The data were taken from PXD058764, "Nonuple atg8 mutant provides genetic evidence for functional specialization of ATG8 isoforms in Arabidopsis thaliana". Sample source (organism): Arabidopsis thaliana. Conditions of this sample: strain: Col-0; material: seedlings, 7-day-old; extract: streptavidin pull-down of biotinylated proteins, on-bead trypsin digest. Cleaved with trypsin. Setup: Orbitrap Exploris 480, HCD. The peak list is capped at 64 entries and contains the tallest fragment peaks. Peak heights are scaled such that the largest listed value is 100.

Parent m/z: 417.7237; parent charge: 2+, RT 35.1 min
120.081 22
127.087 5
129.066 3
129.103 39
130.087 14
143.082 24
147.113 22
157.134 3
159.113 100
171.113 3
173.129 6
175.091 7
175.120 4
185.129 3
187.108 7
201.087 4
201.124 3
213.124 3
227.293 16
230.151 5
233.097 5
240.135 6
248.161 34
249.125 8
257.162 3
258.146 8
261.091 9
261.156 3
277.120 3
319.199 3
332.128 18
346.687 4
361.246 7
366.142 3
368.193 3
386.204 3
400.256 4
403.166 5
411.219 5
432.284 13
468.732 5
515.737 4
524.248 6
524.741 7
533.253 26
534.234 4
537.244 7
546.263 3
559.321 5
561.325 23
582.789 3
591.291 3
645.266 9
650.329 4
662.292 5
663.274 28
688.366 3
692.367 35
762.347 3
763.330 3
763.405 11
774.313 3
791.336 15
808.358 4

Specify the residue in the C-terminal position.
Residue: lysine (K).

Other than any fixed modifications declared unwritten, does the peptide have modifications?
No reportable modification.

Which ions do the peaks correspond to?
- 129.103: y1-H2O
- 130.087: y1-NH3
- 143.082: b2
- 147.113: y1
- 230.151: y2-H2O
- 248.161: y2
- 332.128: int. AME
- 346.687: y6^2+
- 361.246: y3
- 403.166: b4
- 432.284: y4
- 561.325: y5
- 692.367: y6
- 763.405: y7

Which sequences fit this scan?
AAMEAITK
Estimated confidence: 99%

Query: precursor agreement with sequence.
m/z calculated: 417.7231. Resulting error: +1.4 ppm.